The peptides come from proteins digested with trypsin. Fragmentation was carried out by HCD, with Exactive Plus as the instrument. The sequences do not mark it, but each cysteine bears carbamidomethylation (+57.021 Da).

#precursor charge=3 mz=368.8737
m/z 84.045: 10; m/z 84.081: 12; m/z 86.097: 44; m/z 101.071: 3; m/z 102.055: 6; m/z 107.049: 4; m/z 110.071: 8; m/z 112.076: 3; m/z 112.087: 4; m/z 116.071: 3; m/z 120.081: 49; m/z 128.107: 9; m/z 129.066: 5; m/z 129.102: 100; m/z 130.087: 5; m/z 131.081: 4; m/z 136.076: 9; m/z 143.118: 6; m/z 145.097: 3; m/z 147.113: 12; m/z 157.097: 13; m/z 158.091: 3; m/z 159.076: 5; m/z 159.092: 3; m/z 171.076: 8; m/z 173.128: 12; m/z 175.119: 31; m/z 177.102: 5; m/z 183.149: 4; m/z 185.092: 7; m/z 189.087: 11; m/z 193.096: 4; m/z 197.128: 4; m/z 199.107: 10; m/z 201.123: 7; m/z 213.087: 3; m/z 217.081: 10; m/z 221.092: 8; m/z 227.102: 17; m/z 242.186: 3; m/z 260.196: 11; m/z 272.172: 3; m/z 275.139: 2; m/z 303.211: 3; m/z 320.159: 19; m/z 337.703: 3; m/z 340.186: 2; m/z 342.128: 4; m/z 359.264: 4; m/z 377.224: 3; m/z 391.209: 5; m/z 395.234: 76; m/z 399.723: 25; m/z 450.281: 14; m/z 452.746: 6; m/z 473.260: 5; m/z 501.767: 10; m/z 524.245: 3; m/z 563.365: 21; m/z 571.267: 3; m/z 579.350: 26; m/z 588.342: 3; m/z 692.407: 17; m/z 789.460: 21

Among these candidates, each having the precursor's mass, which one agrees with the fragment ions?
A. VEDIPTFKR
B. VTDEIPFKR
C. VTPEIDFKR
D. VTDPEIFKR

The answer is VTDPEIFKR, option D. In terms of matched b and y ions, the counts are 3 for A, 7 for B, 5 for C and 9 for D.

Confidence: 99%
Annotated peaks: 84.05 imm E-H2O, 84.08 imm K-NH3, 86.10 imm L/I, 102.06 imm E, 112.09 imm R-NH3, 120.08 imm F, 158.09 y1-NH3, 173.13 a2, 175.12 y1, 185.09 DP-CO internal, 189.09 TD-CO internal, 199.11 PE-CO internal, 201.12 b2, 213.09 DP internal, 217.08 TD internal, 227.10 PE internal, 303.21 y2, 337.70 y5-H2O++, 340.19 PEI internal, 342.13 DPE internal, 395.23 y6++, 450.28 y3, 452.75 y7++, 563.37 y4, 692.41 y5, 789.46 y6